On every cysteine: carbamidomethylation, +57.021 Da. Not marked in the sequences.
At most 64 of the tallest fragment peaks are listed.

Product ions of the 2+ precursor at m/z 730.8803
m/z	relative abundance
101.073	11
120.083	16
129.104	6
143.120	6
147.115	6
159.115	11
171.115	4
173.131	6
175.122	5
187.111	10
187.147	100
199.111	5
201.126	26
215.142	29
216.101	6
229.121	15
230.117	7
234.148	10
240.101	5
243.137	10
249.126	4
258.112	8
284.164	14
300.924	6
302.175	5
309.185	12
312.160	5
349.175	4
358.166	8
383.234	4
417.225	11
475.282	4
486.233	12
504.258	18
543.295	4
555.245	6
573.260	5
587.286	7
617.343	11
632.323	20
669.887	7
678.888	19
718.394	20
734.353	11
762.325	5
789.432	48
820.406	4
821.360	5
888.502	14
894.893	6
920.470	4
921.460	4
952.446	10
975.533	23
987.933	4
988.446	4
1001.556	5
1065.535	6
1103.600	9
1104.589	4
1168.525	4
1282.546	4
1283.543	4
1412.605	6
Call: DLEQSVATLSGGQR
How sure: 99%
Mods: none; Chemical formula: C59H101N19O24; Calculated monoisotopic mass: 1459.7267 Da; Bond coverage: 10 of 13; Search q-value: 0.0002; Protein: ABC-F family ATP-binding cassette domain-containing protein (RAK27_17765, A0AAW9KBI4); Location: 151-164; Taxon: Carnobacterium maltaromaticum; Precursor neutral mass: 1459.746 Da; Residues the ladder does not order: D1-L2, G11-Q13
Labelled peaks: 101.073 [imm(Q)], 175.122 [y(1)], 201.126 [a(2)], 229.121 [b(2)], 284.164 [TLS-18 internal], 302.175 [TLS internal], 358.166 [b(3)], 417.225 [y(4)], 504.258 [y(5)], 543.295 [y(11)-18^2+], 555.245 [b(5)-18], 573.260 [b(5)], 617.343 [y(6)], 718.394 [y(7)], 789.432 [y(8)], 888.502 [y(9)], 975.533 [y(10)], 1103.600 [y(11)]

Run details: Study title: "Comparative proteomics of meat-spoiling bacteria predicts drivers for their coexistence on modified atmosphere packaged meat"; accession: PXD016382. Sample conditions: material: bacterial cells; medium: meat simulation medium; time: exponential growth phase. Proteins were cut into peptides with trypsin. Recorded with HCD fragmentation (instrument: Q Exactive HF-X).